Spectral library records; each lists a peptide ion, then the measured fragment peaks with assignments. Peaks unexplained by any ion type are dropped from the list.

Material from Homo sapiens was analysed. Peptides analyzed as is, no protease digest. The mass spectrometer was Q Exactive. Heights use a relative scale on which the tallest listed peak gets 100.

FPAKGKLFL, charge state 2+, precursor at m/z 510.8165
132.10 3 y1
141.10 2 int PA-CO
169.10 3 int PA
200.14 1 int AK
217.13 10 a2
245.13 8 b2
261.16 2 y2-H2O
279.17 10 y2
297.19 3 int PAK
316.17 3 b3
385.25 2 int AKGK
446.28 1 int GKLF
482.31 2 int PAKGK
520.35 1 y4
577.37 12 y5
595.39 6 int PAKGKL
629.38 4 b6
705.46 18 y6
724.45 8 b7-H2O
742.46 47 b7
776.51 27 y7
873.56 100 y8
889.52 18 b8
1020.62 54 precursor
Estimated probability: 99%

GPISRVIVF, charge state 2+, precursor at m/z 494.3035
120.08 18 imm(F)
127.09 12 a2
155.08 15 b2
166.09 28 y1
185.16 4 int VI-CO
213.16 4 int VI
240.17 2 a3
265.15 15 y2
268.17 2 b3
298.18 1 int PIS
456.30 2 int ISRV
511.30 13 b5
553.35 1 int PISRV
582.37 18 a6
610.37 48 b6
633.41 3 y5
666.43 7 int PISRVI
695.46 69 a7
706.43 1 b7-NH3
720.44 45 y6
723.45 100 b7
794.53 38 a8
822.52 52 b8
833.52 39 y7
Estimated probability: 99%

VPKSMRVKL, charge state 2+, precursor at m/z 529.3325
169.13 4 a2
197.13 3 b2
226.15 7 int PK
422.76 1 y7-NH3++
471.29 1 y8-NH3++
646.41 3 y5
699.39 1 b6
733.44 33 y6
844.50 1 y7-NH3
861.54 39 y7
926.56 5 b8
940.58 7 y8-H2O
958.59 100 y8
1057.66 42 precursor
Estimated probability: 99%

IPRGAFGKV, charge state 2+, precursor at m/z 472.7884
183.15 2 a2
246.18 4 y2
303.21 2 y3
339.25 2 a3
463.78 7 precursor-H2O++
495.30 6 b5
586.31 7 int PRGAFG
614.38 9 a6
642.37 25 b6
671.40 9 a7
699.39 60 b7
717.41 5 y7-NH3
809.48 16 b8-H2O
827.49 30 b8
831.48 25 y8
944.57 100 precursor
Estimated probability: 99%

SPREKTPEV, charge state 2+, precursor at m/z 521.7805
344.18 8 y3
445.23 1 y4
598.33 5 b5
681.37 5 b6-H2O
699.38 8 b6
796.43 2 b7
897.48 4 a8
907.46 5 b8-H2O
925.47 13 b8
1042.55 100 precursor
Estimated probability: 99%